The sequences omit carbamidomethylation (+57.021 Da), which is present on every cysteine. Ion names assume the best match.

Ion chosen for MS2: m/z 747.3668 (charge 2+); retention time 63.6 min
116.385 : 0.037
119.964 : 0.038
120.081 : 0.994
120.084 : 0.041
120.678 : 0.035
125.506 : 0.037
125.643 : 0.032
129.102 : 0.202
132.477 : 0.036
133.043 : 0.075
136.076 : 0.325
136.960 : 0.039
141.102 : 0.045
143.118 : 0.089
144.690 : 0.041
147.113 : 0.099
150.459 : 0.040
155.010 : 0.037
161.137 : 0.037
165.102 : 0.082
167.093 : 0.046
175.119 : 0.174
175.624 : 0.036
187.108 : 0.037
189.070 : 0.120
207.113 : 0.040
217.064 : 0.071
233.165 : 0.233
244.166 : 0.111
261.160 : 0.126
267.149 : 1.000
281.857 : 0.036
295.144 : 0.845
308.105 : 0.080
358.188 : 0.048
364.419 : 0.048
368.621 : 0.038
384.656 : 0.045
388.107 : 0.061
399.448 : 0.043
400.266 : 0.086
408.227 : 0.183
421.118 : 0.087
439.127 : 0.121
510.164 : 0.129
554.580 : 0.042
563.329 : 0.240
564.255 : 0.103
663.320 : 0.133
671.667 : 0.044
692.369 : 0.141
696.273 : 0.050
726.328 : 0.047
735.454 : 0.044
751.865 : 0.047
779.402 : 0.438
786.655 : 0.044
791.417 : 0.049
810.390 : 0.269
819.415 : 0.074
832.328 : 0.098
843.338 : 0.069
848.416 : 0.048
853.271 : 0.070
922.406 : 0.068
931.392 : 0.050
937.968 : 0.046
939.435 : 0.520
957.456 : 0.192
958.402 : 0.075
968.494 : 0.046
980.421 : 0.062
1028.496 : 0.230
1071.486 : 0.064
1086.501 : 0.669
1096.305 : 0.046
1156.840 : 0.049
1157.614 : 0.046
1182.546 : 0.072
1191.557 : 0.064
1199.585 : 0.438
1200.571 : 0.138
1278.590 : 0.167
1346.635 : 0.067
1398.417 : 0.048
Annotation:
147.113 y1 +K
244.166 y2 +P
400.266 y3 +R
563.329 y4 +Y
692.369 y5 +E
779.402 y6 +S
939.435 y7 +C
1086.501 y8 +F
1199.585 y9 +L
295.144 b2 +FF
408.227 b3 +L
931.392 b7
129.102 y1-H2O
922.406 y7-NH3
1182.546 y9-NH3
267.149 a2
233.165 internal-FL-CO
261.160 internal-FL
308.105 internal-FC
120.081 F immonium
133.043 C(cam) immonium
136.076 Y immonium
Interpretation: FFLFCSEYRPK (0.99)
Chemical formula: C72H100N16O17S
Intensity explained: 61%
Bonds covered: 9 of 10
Neutral mass: 1492.719 Da
Residues whose order the peaks leave open: none

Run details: Species sampled: Homo sapiens. Recorded for this sample: clinical group: histologically normal; time: adult; material: B cells; extract: SDS-PAGE gel protein fractionation; method: gel fractionation, LTQ Orbitrap Elite; fraction: 18. Precursors were fragmented using HCD.